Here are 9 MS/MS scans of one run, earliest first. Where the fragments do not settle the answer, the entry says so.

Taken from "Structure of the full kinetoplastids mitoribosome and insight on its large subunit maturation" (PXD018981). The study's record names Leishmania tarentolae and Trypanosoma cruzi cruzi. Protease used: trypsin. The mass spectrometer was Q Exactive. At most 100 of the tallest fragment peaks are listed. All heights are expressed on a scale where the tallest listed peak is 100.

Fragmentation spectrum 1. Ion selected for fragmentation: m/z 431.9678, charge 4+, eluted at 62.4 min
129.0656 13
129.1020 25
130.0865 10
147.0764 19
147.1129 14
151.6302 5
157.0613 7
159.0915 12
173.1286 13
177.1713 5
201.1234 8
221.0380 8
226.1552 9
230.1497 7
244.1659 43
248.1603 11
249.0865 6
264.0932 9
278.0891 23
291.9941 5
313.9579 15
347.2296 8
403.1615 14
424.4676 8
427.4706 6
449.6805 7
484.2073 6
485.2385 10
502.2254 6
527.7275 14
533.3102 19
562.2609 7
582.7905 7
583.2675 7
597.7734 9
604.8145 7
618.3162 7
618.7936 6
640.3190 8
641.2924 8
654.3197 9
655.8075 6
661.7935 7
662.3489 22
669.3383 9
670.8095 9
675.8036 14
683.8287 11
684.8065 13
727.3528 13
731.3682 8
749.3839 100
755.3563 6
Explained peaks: y1 at 147.11; y2 at 244.17; y12^2+ at 669.34; b11^2+ at 527.73; b13^2+ at 641.29; b14^2+ at 684.81; y1-18 at 129.10; y1-17 at 130.09; y2-18 at 226.16; y14-18^2+ at 731.37; b2-18 at 157.06; b14-18^2+ at 675.80; a2 at 147.08
Shortlist:
#1 SSAAAEAAQTKVQSIPK with a calcium ion in place of two protons (+37.947 Da) (unlocalised) (low, 40%)
#2 other (low, 60%)
Precursor neutral mass: 1723.842 Da

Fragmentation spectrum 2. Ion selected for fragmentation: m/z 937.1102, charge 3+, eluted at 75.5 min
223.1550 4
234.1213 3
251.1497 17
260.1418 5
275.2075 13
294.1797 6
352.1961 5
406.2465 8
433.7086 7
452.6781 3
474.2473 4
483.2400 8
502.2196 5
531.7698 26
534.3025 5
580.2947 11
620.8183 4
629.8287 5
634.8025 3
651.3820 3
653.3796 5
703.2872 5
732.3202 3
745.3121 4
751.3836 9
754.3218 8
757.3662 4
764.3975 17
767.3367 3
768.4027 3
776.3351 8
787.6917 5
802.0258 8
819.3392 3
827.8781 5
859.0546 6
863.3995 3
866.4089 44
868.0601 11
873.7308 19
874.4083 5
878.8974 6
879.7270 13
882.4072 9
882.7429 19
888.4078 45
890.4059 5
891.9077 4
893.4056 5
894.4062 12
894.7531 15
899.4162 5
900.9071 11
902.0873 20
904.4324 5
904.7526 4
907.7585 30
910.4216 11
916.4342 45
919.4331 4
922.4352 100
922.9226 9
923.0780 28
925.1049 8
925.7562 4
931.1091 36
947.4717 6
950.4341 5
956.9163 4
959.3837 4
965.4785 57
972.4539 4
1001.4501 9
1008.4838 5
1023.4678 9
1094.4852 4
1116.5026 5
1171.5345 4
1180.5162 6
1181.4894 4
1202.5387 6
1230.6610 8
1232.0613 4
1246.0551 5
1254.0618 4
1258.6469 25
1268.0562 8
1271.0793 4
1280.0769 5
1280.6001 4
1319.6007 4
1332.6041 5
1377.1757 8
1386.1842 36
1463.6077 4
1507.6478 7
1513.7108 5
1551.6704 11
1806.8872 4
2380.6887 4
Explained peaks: y2 at 275.21; y3 at 406.25; y4 at 534.30; y6 at 764.40; y9 at 1181.49; y13 at 1551.67; y13^2+ at 776.34; y16^2+ at 922.92; y17^2+ at 972.45; y23^2+ at 1280.08; y24^3+ at 899.42; b2 at 251.15; b3 at 352.20; b7 at 751.38; b8 at 866.41; b8^2+ at 433.71; b9 at 965.48; b9^2+ at 483.24; b10^2+ at 531.77; b11^2+ at 580.29; b12 at 1258.65; b12^2+ at 629.83; b19^2+ at 1023.47; b22^2+ at 1202.54; b23^2+ at 1268.06; y13-18^2+ at 767.34; y23-18^2+ at 1271.08; b9-18 at 947.47; b12-18^2+ at 620.82; a2 at 223.16; a12 at 1230.66; prec-18^3+ at 931.11; int VPP at 294.18
Shortlist:
#1 LHTAGRDDVPPVPTTATYDTEQMKK with a calcium ion in place of two protons (+37.947 Da) (unlocalised) (high, 90%)
Precursor neutral mass: 2808.309 Da

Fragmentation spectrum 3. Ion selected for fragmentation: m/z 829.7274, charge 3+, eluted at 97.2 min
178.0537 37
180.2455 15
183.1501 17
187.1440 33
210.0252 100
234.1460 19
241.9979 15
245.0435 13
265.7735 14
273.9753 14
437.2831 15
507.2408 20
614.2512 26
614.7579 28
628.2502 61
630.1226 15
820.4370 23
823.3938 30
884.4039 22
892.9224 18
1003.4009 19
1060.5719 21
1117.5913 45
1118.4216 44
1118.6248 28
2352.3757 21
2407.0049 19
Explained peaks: y2 at 234.15; y5 at 507.24; y10 at 1060.57; y11 at 1117.59; b10 at 1003.40; b12^2+ at 628.25
Shortlist:
#1 NRDADAGSTDDHLGPMLVLGSESK picked at isotope +2 (high, 90%)
Molecular formula: C101H165N31O40S
Monoisotopic mass: 2484.1551 Da
Share of listed intensity explained: 25%
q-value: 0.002
Precursor neutral mass: 2486.160 Da (M+2 peak)

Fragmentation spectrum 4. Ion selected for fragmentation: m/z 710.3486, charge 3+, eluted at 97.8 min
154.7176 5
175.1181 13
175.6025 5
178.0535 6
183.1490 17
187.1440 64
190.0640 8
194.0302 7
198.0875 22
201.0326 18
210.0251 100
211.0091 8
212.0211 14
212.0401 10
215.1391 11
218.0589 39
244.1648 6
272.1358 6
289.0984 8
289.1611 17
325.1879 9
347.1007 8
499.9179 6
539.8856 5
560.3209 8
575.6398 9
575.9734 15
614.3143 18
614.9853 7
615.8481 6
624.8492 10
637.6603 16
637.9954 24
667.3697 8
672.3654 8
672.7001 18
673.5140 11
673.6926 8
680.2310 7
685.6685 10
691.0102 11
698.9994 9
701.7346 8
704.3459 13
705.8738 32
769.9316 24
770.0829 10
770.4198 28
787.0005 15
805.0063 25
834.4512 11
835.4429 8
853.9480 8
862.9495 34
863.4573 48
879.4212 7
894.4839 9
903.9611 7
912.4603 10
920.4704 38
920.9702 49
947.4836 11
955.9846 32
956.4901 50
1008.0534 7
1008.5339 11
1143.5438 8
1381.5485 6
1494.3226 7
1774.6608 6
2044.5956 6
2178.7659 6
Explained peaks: y1 at 175.12; y2 at 289.16; y9^2+ at 560.32; y11^2+ at 705.87; y12^2+ at 769.93; y13^2+ at 834.45; y14^2+ at 862.95; y15^2+ at 920.47; y16^2+ at 955.98; y16^3+ at 637.66; b2 at 218.06; b3 at 289.10; y2-17 at 272.14; y14-18^2+ at 853.95; y16-17^2+ at 947.48; a2 at 190.06; prec-17^3+ at 704.35; int C[Carbamidomethyl]AD at 347.10; y16^3+ 13C at 638.00; y14^2+ 13C at 863.46; y15^2+ 13C at 920.97; y16^2+ 13C at 956.49
Shortlist:
#1 GC[Carbamidomethyl]ADGEKYQFTALLRENR picked at isotope +1 (very high, 99%)
Molecular formula: C90H142N28O30S
Monoisotopic mass: 2127.0167 Da
Share of listed intensity explained: 43%
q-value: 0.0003
Precursor neutral mass: 2128.024 Da (M+1 peak)

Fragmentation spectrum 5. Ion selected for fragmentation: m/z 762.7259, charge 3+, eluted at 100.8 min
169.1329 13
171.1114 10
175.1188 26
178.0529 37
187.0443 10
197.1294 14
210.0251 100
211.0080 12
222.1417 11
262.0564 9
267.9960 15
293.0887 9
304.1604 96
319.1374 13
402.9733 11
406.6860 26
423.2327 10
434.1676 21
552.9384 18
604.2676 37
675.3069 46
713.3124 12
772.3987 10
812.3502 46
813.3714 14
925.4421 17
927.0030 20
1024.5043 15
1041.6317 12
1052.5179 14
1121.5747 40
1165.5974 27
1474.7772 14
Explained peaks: y1 at 175.12; y2 at 304.16; y5 at 604.27; y6 at 675.31; y7 at 812.35; y7^2+ at 406.69; y8 at 925.44; y9 at 1024.50; y10 at 1121.57; y14^2+ at 772.40; y17^2+ at 927.00; b3 at 319.14; b4 at 434.17; b10 at 1052.52; b11 at 1165.60; b14 at 1474.78; int PV-28 at 169.13; int PV at 197.13; int LHTA at 423.23
Shortlist:
#1 FGNDPVLHTALPVIHAGQN[Deamidated]ER (very high, 98%)
Molecular formula: C101H156N30O31
Monoisotopic mass: 2285.1553 Da
Share of listed intensity explained: 64%
Precursor neutral mass: 2285.156 Da

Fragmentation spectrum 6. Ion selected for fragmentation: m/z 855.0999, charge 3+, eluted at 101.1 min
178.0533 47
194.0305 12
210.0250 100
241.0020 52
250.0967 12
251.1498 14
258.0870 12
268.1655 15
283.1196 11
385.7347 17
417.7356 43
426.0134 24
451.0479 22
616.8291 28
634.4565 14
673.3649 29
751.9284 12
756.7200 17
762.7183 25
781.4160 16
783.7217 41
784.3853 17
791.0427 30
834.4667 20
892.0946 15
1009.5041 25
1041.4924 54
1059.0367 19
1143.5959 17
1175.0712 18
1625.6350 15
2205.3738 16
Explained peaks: y7 at 834.47; y7^2+ at 417.74; y11^2+ at 616.83; y12^2+ at 673.36; y14^2+ at 781.42; y18^2+ at 1041.49; y21^2+ at 1175.07; y21^3+ at 783.72; y7-64^2+ at 385.73; y18-64^2+ at 1009.50; int PAV at 268.17
Shortlist:
#1 LTPAVNENYTDIPVSN[Deamidated]M[Oxidation]RATIAR (high, 90%)
Molecular formula: C109H179N31O38S
Monoisotopic mass: 2562.2748 Da
Share of listed intensity explained: 38%
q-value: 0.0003
Precursor neutral mass: 2562.278 Da

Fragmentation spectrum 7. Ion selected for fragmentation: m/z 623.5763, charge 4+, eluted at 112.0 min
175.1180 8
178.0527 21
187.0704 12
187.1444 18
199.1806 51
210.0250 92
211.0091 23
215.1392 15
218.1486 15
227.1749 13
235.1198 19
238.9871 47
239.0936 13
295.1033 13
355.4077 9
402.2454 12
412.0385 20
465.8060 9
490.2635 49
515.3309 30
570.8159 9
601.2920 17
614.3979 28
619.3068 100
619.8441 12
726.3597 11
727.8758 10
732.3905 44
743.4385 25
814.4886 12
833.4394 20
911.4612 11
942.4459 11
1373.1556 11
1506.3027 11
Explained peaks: y2 at 218.15; y5 at 490.26; y6 at 619.31; y7 at 732.39; y8 at 833.44; b2 at 227.17; b11^2+ at 619.84; b13^2+ at 727.88; y6-18 at 601.29; a2 at 199.18; int LT-28 at 187.14; int LT at 215.14; int PH at 235.12
Shortlist:
#1 LLDTTPHPHLLTN[Deamidated]GFTLESNAAK (high, 90%)
Molecular formula: C111H175N29O36
Monoisotopic mass: 2490.2755 Da
Share of listed intensity explained: 47%
Precursor neutral mass: 2490.276 Da

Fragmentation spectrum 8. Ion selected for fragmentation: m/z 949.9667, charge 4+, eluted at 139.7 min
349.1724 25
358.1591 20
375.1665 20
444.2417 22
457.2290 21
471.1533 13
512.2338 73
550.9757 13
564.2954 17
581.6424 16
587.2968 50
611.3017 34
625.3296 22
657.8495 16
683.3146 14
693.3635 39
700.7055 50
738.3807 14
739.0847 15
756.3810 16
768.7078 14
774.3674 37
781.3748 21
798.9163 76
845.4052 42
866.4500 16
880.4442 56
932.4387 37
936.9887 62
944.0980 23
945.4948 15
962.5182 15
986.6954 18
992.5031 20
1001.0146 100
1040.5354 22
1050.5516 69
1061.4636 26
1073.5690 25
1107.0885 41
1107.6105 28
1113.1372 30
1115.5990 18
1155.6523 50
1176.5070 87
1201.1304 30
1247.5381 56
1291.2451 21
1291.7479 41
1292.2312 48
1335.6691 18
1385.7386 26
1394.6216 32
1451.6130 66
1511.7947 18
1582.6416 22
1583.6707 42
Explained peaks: y3 at 349.17; y4 at 512.23; y5 at 611.30; y6 at 774.37; y7 at 845.41; y8 at 932.44; y9 at 1061.46; y10 at 1176.51; y11 at 1247.54; y12 at 1394.62; y13 at 1451.61; b8 at 756.38; b13^2+ at 657.85; b14 at 1385.74; b14^2+ at 693.36; b16^2+ at 798.92; b17^2+ at 880.44; b17^3+ at 587.30; b18^2+ at 936.99; b19^2+ at 1001.01; b20^2+ at 1050.55; b20^3+ at 700.71; b21^2+ at 1107.09; b23^2+ at 1201.13; b8-18 at 738.38; b19-17^2+ at 992.50; int LED at 358.16; int PNY at 375.17
Shortlist:
#1 KAALEDGAKESLTAPNYLQVLMGFADESAYVYDSK picked at isotope +2 (very high, 99%)
Molecular formula: C169H260N40O57S
Monoisotopic mass: 3793.8397 Da
Share of listed intensity explained: 65%
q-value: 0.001
Precursor neutral mass: 3795.838 Da (M+2 peak)

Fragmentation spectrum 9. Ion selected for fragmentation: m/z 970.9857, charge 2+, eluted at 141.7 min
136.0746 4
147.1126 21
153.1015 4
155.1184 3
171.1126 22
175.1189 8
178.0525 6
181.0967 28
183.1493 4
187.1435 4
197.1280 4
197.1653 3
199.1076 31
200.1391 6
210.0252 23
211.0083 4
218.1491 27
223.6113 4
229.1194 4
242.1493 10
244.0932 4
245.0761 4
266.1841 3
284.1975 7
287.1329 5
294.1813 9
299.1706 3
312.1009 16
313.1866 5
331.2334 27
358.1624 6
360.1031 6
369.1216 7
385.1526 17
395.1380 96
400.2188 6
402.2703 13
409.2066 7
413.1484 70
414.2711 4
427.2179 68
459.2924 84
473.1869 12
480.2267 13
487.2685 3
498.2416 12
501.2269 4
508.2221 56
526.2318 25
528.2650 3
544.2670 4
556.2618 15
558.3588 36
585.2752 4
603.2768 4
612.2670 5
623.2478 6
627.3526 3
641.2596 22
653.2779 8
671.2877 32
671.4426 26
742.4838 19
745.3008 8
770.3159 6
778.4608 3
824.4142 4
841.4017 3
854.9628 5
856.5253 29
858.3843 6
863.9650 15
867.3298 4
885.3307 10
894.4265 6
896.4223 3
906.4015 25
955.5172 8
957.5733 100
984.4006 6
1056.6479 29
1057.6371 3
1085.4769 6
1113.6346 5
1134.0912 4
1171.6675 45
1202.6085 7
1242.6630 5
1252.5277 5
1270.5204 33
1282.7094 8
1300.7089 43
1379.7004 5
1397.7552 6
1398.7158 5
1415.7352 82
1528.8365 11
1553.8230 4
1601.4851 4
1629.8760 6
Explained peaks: y1 at 147.11; y2 at 218.15; y3 at 331.23; y4 at 402.27; y5 at 459.29; y6 at 558.36; y7 at 671.44; y8 at 742.48; y9 at 856.53; y10 at 957.57; y11 at 1056.65; y12 at 1171.67; y13 at 1300.71; y14 at 1415.74; y16 at 1629.88; y17^2+ at 863.97; b3 at 312.10; b4 at 413.15; b5 at 526.23; b6 at 641.26; b8 at 885.33; b9 at 984.40; b12 at 1270.52; y2-18 at 200.14; y13-18 at 1282.71; y14-17 at 1398.72; y17-18^2+ at 854.96; b4-18 at 395.14; b5-18 at 508.22; b6-18 at 623.25; a4 at 385.15; a5 at 498.24; int PT-28 at 171.11; int PT-18 at 181.10; int PT at 199.11; int LD at 229.12; int GAL at 242.15; int DE at 245.08; int ALV at 284.20; int TNA at 287.13; int NAL at 299.17; int GALA at 313.19; int LDE at 358.16; int DED at 360.10; int TNAL at 400.22; int PTLD at 427.22; int LDED at 473.19; int PTLDE at 556.26; int PTLDED at 671.29
Shortlist:
#1 C[Pyro-carbamidomethyl]APTLDEDVTNALVGALAK (moderate, 75%)
#2 other (very low, 25%)
Precursor neutral mass: 1939.957 Da